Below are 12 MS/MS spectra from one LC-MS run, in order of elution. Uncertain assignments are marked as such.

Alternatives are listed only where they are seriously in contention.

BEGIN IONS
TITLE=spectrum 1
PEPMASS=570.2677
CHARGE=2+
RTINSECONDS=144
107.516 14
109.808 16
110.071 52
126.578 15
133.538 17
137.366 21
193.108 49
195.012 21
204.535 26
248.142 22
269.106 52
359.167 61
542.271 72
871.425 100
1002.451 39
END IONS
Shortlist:
#1 HMLSHTEER (very likely)
Chemical formula: C46H74N16O16S
Peak labels:
110.071 H immonium
269.106 b2
871.425 y7
1002.451 y8

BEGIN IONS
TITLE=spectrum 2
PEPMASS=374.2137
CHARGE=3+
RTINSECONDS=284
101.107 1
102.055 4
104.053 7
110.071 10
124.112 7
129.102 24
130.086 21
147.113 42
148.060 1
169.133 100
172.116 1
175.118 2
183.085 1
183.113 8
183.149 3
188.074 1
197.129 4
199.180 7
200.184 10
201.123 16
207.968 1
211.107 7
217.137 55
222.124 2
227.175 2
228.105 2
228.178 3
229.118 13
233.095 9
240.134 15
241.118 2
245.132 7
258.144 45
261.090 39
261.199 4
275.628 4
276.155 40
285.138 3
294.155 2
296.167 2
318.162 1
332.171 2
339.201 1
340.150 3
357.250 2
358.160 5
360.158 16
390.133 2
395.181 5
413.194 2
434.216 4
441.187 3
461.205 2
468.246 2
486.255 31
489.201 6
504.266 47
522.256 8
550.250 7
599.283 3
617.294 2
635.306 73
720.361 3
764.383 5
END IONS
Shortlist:
#1 HFQHLTPIK (very likely)
Chemical formula: C53H81N15O12
Peak labels:
101.107 K immonium
110.071 H immonium
129.102 y1-H2O
130.086 y1-NH3
147.113 y1
275.628 b4++
285.138 b2
332.171 b5++
357.250 y3
395.181 b3-H2O
413.194 b3
522.256 a4
550.250 b4
764.383 b6

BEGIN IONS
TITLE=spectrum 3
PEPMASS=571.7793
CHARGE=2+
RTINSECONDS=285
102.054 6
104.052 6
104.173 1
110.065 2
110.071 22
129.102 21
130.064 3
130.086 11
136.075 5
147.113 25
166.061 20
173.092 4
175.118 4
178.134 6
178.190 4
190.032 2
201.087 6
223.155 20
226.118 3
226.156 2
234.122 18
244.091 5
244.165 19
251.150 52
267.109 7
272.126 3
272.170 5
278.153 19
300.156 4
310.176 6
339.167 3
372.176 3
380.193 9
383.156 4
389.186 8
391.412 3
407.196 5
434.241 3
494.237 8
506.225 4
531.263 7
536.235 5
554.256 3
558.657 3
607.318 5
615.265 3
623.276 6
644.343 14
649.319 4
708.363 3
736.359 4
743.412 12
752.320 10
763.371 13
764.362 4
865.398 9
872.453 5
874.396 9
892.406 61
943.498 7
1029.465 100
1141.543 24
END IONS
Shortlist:
#1 LHENLEEMK (near certain)
Chemical formula: C48H79N13O17S
Peak labels:
102.054 E immonium
104.052 M immonium
110.071 H immonium
129.102 y1-H2O
130.086 y1-NH3
147.113 y1
223.155 a2
244.091 int(EN)
251.150 b2
267.109 int(HE)
278.153 y2
372.176 int(LEE)
380.193 b3
389.186 y3-H2O
407.196 y3
494.237 b4
506.225 y8-H2O++
536.235 y4
607.318 b5
649.319 y5
708.363 a6
736.359 b6
763.371 y6
865.398 b7
874.396 y7-H2O
892.406 y7
1029.465 y8

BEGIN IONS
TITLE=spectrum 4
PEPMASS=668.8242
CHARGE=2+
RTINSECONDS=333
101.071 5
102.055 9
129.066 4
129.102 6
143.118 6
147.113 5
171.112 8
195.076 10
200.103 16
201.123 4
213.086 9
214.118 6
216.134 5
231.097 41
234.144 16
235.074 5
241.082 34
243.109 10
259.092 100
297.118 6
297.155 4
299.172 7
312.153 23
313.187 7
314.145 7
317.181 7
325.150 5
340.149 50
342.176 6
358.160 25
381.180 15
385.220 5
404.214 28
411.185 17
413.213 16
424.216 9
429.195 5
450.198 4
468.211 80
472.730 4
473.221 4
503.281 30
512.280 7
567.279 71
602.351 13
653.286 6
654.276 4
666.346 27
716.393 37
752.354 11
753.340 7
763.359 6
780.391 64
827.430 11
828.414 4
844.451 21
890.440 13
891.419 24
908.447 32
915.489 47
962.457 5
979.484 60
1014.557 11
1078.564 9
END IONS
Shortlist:
#1 EEVAQNVVSM(ox)SK (near certain)
Chemical formula: C54H93N15O22S
Peak labels:
101.071 Q immonium
102.055 a1
129.102 y1-H2O
143.118 int(VA-CO)
147.113 y1
171.112 int(VA)
200.103 int(AQ)
214.118 int(NV)
216.134 y2-H2O
231.097 a2
234.144 y2
235.074 int(SM(ox))
241.082 b2-H2O
243.109 int(QN)
259.092 b2
299.172 int(VAQ)
313.187 int(NVV)
314.145 int(AQN)
317.181 y3-CH4SO
340.149 b3-H2O
342.176 int(QNV)
358.160 b3
381.180 y3
404.214 y4-CH4SO
411.185 b4-H2O
413.213 int(VAQN)
429.195 b4
450.198 y4-H2O
468.211 y4
503.281 y5-CH4SO
567.279 y5
602.351 y6-CH4SO
653.286 b6-H2O
654.276 b6-NH3
666.346 y6
716.393 y7-CH4SO
752.354 b7-H2O
753.340 b7-NH3
763.359 y7-NH3
780.391 y7
844.451 y8-CH4SO
890.440 y8-H2O
891.419 y8-NH3
908.447 y8
915.489 y9-CH4SO
962.457 y9-NH3
979.484 y9
1014.557 y10-CH4SO
1078.564 y10

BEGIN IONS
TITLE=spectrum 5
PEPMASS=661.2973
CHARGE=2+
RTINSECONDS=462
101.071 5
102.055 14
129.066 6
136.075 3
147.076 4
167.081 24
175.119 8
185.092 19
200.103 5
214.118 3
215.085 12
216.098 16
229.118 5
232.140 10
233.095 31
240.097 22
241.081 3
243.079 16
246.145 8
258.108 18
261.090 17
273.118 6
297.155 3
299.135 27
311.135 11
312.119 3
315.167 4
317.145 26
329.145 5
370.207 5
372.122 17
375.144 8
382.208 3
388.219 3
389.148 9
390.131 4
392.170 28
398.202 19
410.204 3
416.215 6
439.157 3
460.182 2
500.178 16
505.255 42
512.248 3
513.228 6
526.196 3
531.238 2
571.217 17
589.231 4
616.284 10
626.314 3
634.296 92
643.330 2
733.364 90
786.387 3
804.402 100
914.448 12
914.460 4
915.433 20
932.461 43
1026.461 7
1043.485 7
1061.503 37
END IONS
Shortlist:
#1 EMEQAVELC(cam)GR (near certain)
Chemical formula: C52H88N16O20S2
Peak labels:
101.071 Q immonium
102.055 a1
175.119 y1
200.103 int(QA)
229.118 int(VE)
232.140 y2
233.095 a2
240.097 int(EQ-H2O)
243.079 b2-H2O
258.108 int(EQ)
261.090 b2
311.135 int(EQA-H2O)
329.145 int(EQA)
372.122 b3-H2O
375.144 y3-NH3
389.148 int(MEQ)
390.131 b3
392.170 y3
460.182 int(MEQA)
500.178 b4-H2O
505.255 y4
571.217 b5-H2O
589.231 b5
616.284 y5-H2O
634.296 y5
733.364 y6
786.387 y7-H2O
804.402 y7
914.448 y8-H2O
915.433 y8-NH3
932.461 y8
1043.485 y9-H2O
1061.503 y9

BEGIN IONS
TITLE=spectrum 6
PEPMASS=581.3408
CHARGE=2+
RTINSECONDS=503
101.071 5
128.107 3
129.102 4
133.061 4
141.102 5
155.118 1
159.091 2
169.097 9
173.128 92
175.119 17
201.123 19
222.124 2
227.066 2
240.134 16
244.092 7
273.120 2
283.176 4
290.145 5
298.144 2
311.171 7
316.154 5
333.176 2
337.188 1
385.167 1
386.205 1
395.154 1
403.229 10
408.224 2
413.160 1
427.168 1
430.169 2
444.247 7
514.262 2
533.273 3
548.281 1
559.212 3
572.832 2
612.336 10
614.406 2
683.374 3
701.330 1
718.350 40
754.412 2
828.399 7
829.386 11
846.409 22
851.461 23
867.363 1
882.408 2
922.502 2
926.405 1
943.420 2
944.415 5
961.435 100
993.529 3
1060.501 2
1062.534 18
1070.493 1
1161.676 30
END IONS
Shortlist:
#1 RYLDVVLQR (toss-up)
Peak labels:
101.071 Q immonium
175.119 y1
548.281 b4
572.832 precursor-NH3++
614.406 y5
1161.676 precursor

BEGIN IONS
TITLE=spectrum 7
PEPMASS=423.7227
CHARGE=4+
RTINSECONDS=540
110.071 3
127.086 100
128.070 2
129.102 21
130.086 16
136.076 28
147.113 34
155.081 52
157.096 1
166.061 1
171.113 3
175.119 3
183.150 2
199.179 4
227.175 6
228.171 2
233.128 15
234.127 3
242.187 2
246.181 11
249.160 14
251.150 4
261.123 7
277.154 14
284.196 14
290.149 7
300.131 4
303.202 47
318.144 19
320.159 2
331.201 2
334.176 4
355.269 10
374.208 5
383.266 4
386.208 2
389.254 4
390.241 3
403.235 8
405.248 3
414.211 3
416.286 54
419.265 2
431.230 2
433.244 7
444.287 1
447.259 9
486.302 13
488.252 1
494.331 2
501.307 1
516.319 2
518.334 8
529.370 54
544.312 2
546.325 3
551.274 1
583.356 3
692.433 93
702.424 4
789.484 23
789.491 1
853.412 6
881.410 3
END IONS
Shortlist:
#1 LHYHLGC(cam)LDPPLTR (very likely)
Chemical formula: C76H118N22O20S
Peak labels:
110.071 H immonium
136.076 Y immonium
175.119 y1
251.150 b2
389.254 y3
414.211 b3
486.302 y4
551.274 b4
583.356 y5
853.412 a7
881.410 b7

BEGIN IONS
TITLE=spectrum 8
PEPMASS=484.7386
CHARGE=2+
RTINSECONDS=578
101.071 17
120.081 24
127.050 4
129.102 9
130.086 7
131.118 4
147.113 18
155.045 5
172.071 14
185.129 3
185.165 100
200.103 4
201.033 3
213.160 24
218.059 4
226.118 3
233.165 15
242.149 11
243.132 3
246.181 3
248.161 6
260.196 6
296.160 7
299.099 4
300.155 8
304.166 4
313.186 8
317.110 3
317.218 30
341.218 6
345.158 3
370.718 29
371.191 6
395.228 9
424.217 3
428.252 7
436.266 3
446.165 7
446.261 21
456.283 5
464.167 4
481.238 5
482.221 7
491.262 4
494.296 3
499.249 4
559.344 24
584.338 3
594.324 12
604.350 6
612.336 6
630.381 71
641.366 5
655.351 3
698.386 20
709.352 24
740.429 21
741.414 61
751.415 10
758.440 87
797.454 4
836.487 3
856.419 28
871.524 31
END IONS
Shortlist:
#1 GC(cam)FLC(cam)ALK (very likely)
Chemical formula: C42H69N11O11S2
Peak labels:
120.081 F immonium
129.102 y1-H2O
130.086 y1-NH3
147.113 y1
218.059 b2
260.196 y2
491.262 y4
604.350 y5
751.415 y6

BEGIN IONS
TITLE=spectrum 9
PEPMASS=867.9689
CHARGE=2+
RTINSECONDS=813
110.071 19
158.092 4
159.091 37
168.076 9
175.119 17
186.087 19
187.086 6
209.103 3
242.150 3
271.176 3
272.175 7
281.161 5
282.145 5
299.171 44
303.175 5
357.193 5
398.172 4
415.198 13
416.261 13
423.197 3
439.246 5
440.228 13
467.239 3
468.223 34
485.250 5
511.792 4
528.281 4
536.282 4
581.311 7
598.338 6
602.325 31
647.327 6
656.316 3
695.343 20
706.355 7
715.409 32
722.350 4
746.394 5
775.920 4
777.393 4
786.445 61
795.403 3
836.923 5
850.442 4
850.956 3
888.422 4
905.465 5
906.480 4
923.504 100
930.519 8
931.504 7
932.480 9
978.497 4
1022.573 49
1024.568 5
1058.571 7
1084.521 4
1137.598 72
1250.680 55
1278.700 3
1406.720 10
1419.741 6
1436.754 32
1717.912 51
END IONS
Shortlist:
#1 QGLWLDVHALGELQR (near certain)
Chemical formula: C78H123N23O22
Peak labels:
110.071 H immonium
158.092 a2
159.091 W immonium
168.076 b2-H2O
175.119 y1
186.087 b2
209.103 int(HA)
242.150 int(LQ)
271.176 a3
281.161 b3-H2O
282.145 b3-NH3
299.171 b3
303.175 y2
357.193 int(GLW)
415.198 int(WLD)
416.261 y3
423.197 int(DVHA)
467.239 b4-H2O
468.223 b4-NH3
485.250 b4
511.792 y9++
528.281 y4-NH3
581.311 b5-NH3
598.338 b5
602.325 y5
695.343 b6-H2O
715.409 y6
786.445 y7
795.403 b7-NH3
906.480 y8-NH3
923.504 y8
1022.573 y9
1137.598 y10
1250.680 y11
1419.741 y12-NH3
1436.754 y12

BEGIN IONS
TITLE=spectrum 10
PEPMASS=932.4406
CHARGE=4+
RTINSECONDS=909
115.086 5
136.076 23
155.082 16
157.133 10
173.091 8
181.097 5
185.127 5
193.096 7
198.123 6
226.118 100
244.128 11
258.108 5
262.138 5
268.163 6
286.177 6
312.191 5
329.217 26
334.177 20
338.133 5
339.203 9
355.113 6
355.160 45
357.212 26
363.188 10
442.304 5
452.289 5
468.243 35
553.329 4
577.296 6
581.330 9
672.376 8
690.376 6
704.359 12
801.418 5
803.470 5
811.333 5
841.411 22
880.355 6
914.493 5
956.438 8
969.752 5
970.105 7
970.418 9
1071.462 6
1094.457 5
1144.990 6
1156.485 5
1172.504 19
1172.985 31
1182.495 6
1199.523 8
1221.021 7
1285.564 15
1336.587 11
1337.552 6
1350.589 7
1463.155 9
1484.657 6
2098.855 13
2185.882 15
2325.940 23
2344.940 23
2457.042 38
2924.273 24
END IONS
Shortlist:
#1 ATAILGYLPQELLGTSC(cam)YEYFHQDDHNNLTDK (near certain)
Chemical formula: C165H244N42O55S
Peak labels:
136.076 Y immonium
155.082 b2-H2O
157.133 int(AI-CO)
173.091 b2
185.127 int(AI)
226.118 b3-H2O
244.128 b3
258.108 int(QE)
262.138 y2
268.163 int(TAI-H2O)
286.177 int(TAI)
329.217 a4
334.177 int(LGY)
339.203 b4-H2O
355.160 int(PQE)
357.212 b4
363.188 y3
452.289 b5-H2O
468.243 int(LPQE)
581.330 int(PQELL)
672.376 b7-H2O
690.376 b7
704.359 y6
803.470 b8
841.411 y7
956.438 y8
1071.462 y9
1182.495 y10-NH3
1199.523 y10
1285.564 y21++
1336.587 y11
2098.855 y16
2185.882 y17
2325.940 y19-H2O
2457.042 y20
2924.273 y24

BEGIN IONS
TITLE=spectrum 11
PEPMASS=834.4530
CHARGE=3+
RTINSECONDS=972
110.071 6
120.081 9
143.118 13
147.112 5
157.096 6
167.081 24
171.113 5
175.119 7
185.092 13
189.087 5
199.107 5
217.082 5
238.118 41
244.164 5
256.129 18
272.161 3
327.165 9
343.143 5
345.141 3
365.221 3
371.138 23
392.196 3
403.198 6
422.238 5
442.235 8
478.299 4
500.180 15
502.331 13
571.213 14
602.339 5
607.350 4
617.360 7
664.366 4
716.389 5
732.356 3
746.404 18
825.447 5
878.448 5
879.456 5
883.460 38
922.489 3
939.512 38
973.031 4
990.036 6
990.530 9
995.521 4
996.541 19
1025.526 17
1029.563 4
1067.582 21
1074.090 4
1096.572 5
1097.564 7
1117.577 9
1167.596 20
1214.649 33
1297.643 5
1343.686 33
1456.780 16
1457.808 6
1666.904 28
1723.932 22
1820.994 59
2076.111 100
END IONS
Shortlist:
#1 AVPSAPTGPGPLLEFALHEDLLTR (near certain)
Chemical formula: C114H181N29O34
Peak labels:
110.071 H immonium
120.081 F immonium
143.118 a2
157.096 int(PS-CO)
167.081 int(PS-H2O)
171.113 b2
175.119 y1
185.092 int(PS)
199.107 int(PT)
238.118 int(PSA-H2O)
256.129 int(PSA)
327.165 int(APTG)
365.221 int(PGPL)
442.235 y7++
478.299 int(PGPLL)
502.331 y4
617.360 y5
746.404 y6
825.447 y14-NH3++
883.460 y7
939.512 y17++
990.036 y18++
990.530 y18++ iso1
996.541 y8
1029.563 y19-H2O++
1067.582 y9
1074.090 y20++
1117.577 y21++
1214.649 y10
1343.686 y11
1456.780 y12
1666.904 y14
1723.932 y15
1820.994 y16
2076.111 y19

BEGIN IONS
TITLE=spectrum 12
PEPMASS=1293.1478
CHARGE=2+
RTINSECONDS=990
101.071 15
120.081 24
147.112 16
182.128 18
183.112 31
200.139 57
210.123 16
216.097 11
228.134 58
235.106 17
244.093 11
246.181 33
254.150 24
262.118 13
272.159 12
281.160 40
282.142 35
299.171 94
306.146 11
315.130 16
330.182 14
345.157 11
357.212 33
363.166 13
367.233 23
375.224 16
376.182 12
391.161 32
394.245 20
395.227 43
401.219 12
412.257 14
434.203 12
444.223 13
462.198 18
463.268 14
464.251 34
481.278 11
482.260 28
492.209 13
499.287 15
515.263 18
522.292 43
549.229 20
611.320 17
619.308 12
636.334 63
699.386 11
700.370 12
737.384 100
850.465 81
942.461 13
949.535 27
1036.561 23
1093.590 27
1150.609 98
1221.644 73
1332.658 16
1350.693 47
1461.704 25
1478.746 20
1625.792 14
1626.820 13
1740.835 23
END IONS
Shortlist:
#1 QVALSFAQDFQEAGGSVLTNFEVK (near certain)
Chemical formula: C116H177N29O38
Peak labels:
101.071 a1
120.081 F immonium
147.112 y1
200.139 a2
210.123 b2-H2O
216.097 int(TN)
228.134 b2
235.106 int(SF)
244.093 int(QD)
246.181 y2
254.150 int(ALS-H2O)
262.118 int(NF)
272.159 int(ALS)
281.160 b3-H2O
282.142 b3-NH3
299.171 b3
306.146 int(SFA)
315.130 int(AQD)
345.157 int(TNF-H2O)
357.212 y3-H2O
363.166 int(TNF)
375.224 y3
391.161 int(QDF)
394.245 b4-H2O
395.227 b4-NH3
412.257 b4
434.203 int(SFAQ)
462.198 int(FAQD)
481.278 b5-H2O
482.260 b5-NH3
492.209 int(TNFE)
499.287 b5
522.292 y4
611.320 y12++
619.308 y5-NH3
636.334 y5
699.386 b7-H2O
700.370 b7-NH3
737.384 y6
850.465 y7
942.461 b9-H2O
949.535 y8
1036.561 y9
1093.590 y10
1150.609 y11
1221.644 y12
1350.693 y13
1478.746 y14
1740.835 y16

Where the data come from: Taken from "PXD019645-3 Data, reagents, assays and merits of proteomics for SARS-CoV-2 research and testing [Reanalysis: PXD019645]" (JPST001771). Peptides were generated by digestion with trypsin. Measurements were performed with Orbitrap Fusion Lumos as the instrument.